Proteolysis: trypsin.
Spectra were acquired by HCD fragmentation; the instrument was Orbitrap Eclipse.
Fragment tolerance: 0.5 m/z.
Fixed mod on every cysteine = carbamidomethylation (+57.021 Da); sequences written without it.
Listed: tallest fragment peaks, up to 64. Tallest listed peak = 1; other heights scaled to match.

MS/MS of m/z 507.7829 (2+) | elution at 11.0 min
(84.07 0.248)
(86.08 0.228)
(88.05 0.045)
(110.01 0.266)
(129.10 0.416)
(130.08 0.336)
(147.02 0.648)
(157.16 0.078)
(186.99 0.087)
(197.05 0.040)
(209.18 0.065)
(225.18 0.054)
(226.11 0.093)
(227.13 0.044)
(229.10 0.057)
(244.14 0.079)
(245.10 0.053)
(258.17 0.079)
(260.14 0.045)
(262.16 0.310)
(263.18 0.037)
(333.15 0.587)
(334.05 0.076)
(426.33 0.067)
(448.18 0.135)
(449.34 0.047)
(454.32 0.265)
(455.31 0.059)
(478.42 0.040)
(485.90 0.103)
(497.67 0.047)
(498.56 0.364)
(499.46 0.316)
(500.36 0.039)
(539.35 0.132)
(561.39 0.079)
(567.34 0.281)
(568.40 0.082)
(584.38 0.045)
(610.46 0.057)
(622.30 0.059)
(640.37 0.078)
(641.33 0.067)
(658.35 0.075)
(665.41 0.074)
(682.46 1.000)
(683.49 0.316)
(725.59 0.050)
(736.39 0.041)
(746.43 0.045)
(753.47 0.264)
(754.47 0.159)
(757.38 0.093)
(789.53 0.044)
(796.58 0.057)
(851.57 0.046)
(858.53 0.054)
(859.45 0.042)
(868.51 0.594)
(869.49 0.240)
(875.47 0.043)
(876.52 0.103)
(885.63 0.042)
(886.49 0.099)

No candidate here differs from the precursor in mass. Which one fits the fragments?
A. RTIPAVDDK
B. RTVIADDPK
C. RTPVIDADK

Choice C, RTPVIDADK.

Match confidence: almost certain, 99%
Annotation: y1 +K (147.02), y2 +D (262.16), y3 +A (333.15), y4 +D (448.18), y5 +I (561.39), y7 +PV (757.38), y8 +T (858.53), b2 +RT (258.17), b4 +PV (454.32), b5 +I (567.34), b6 +D (682.46), b7 +A (753.47), b8 +D (868.51), y2-H2O (244.14), b6-NH3 (665.41), b7-NH3 (736.39), a1 (129.10), a5 (539.35), precursor-H2O++ (498.56), immonium L/I (86.08), y4 iso1 (449.34), b4 iso1 (455.31), b5 iso1 (568.40), b6 iso1 (683.49), b7 iso1 (754.47), b8 iso1 (869.49)